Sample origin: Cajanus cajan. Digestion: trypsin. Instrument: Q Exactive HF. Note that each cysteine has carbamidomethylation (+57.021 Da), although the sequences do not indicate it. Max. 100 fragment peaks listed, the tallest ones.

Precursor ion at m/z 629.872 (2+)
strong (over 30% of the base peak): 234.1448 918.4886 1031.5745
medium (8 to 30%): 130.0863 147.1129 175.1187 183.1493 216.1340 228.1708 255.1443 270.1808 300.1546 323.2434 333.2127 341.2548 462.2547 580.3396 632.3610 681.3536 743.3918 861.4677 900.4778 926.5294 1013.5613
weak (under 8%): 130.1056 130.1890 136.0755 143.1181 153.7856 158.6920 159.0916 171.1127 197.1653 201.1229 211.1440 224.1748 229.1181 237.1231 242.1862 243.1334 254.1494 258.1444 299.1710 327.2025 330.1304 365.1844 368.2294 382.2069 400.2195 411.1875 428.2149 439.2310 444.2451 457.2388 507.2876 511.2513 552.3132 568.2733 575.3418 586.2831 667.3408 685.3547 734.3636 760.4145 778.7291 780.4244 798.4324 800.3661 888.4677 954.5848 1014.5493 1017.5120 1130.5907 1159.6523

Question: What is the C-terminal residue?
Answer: Lysine, written K.

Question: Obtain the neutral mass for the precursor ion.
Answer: 1257.729 Da = 2 × (m/z − 1.00728).

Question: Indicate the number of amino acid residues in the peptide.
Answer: The peptide is 12 residues long.

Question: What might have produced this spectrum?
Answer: VKLGTQGLEVSK - high

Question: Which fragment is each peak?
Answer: 147.1129 y1; 234.1448 y2; 333.2127 y3; 462.2547 y4; 575.3418 y5; 632.3610 y6; 760.4145 y7; 861.4677 y8; 918.4886 y9; 1031.5745 y10; 580.3396 y11²⁺; 228.1708 b2; 341.2548 b3; 926.5294 b9; 130.0863 y1-NH3; 216.1340 y2-H2O; 444.2451 y4-H2O; 743.3918 y7-NH3; 900.4778 y9-H2O; 1013.5613 y10-H2O; 1014.5493 y10-NH3; 507.2876 y10-H2O²⁺; 211.1440 b2-NH3; 323.2434 b3-H2O; 143.1181 internal-LG-CO; 171.1127 internal-LG; 201.1229 internal-EV-CO; 229.1181 internal-EV; 242.1862 internal-KL; 243.1334 internal-LE; 299.1710 internal-QGL; 300.1546 internal-GLE; 400.2195 internal-LGTQ; 428.2149 internal-QGLE